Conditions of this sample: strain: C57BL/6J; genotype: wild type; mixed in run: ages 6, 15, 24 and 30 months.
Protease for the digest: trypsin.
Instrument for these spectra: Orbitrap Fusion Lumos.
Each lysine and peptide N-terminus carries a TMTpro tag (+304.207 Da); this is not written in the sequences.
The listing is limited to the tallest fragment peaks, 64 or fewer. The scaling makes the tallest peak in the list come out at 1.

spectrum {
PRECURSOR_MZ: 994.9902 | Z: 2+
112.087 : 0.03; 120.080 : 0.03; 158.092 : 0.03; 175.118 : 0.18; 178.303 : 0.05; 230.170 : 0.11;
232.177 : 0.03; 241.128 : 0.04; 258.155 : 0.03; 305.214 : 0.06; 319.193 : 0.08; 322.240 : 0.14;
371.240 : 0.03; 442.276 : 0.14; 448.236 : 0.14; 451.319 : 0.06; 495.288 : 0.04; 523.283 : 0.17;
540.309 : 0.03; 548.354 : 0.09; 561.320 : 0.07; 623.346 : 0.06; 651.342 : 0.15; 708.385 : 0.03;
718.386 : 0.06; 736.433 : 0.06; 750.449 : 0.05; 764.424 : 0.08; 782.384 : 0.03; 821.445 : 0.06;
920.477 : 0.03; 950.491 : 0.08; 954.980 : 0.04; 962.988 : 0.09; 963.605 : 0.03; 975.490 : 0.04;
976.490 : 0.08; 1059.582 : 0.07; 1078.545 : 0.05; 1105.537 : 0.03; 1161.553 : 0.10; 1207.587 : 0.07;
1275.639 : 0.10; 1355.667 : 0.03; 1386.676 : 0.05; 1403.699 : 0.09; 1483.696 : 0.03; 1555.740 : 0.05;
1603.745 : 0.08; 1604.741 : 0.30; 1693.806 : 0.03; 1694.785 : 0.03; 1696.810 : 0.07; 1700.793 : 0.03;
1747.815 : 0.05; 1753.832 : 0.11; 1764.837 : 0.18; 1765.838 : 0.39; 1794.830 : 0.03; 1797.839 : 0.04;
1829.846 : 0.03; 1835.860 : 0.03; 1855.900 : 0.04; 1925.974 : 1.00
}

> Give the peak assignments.
y1 +R (175.12) | y6 (782.38) | b1 +W(diox) (523.28) | b2 +Q (651.34) | b3 +I (764.42) | b4 +G (821.45) | b5 +E (950.49) | b6 +Q (1078.55) | b7 +E (1207.59) | b9 +FE (1483.70) | y1-NH3 (158.09) | y2-CH4SO (258.16) | y3-CH4SO (371.24) | y4-CH4SO (442.28) | y6-CH4SO (718.39) | y8-CH4SO (975.49) | y10-CH4SO (1161.55) | b12-NH3 (1797.84) | a1 (495.29) | a2 (623.35) | a3 (736.43) | precursor-CH4SO 2+ (962.99) | immonium R-NH3 (112.09) | immonium F (120.08) | intact tag (305.21)

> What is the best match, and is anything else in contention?
W(diox)QIGEQEFEALM(ox)R (0.90)

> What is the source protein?
Alpha-adducin (Add1, Q9QYC0), residues 370 to 382.